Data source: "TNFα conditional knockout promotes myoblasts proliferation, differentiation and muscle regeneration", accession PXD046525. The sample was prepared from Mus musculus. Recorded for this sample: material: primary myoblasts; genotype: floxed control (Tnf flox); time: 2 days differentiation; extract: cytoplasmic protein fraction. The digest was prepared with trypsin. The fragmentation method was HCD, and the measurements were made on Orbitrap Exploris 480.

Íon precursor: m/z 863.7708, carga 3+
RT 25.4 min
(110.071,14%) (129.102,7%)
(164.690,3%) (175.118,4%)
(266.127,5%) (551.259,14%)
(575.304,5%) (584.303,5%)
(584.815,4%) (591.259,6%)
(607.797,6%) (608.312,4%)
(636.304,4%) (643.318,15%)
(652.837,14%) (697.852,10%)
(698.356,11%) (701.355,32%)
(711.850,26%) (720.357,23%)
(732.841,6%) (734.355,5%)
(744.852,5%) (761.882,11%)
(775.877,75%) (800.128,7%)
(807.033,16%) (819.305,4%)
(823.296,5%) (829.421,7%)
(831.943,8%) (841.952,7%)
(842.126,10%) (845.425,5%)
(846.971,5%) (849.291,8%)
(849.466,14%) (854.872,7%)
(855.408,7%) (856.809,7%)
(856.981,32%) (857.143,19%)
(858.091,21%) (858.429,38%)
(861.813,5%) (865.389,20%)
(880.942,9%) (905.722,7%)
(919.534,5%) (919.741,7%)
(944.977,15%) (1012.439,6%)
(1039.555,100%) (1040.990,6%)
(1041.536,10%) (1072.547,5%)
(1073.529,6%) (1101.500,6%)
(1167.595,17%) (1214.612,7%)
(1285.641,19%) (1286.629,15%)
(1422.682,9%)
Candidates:
#1 [Gln->pyro-Glu]-QGHREPVQGEIAHQPLQPTGPSSR	very likely
PTMs: cyclisation to pyroglutamate on the N-terminus
Share of listed intensity explained: 58%
Cleavages seen: 10 of 23
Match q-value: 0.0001
Protein match: Histidine-rich calcium-binding protein (Hrc, Q9WVE4)
Observed mass: 2588.291 Da
Fragment assignments:
* 110.071 = immonium H
* 175.118 = y1
* 266.127 = int(HQ)
* 551.259 = b10²⁺
* 575.304 = y11-H2O²⁺
* 584.303 = y11²⁺
* 591.259 = b5
* 607.797 = b11²⁺
* 643.318 = b12²⁺
* 652.837 = y12²⁺
* 701.355 = y7
* 711.850 = b13²⁺
* 775.877 = b14²⁺
* 829.421 = y8
* 858.091 = parent-NH3³⁺
* 858.429 = parent-NH3³⁺+i
* 880.942 = b16²⁺
* 944.977 = b17²⁺
* 1039.555 = y10
* 1072.547 = b20²⁺
* 1101.500 = b10
* 1167.595 = y11
* 1214.612 = b11
* 1285.641 = b12
* 1422.682 = b13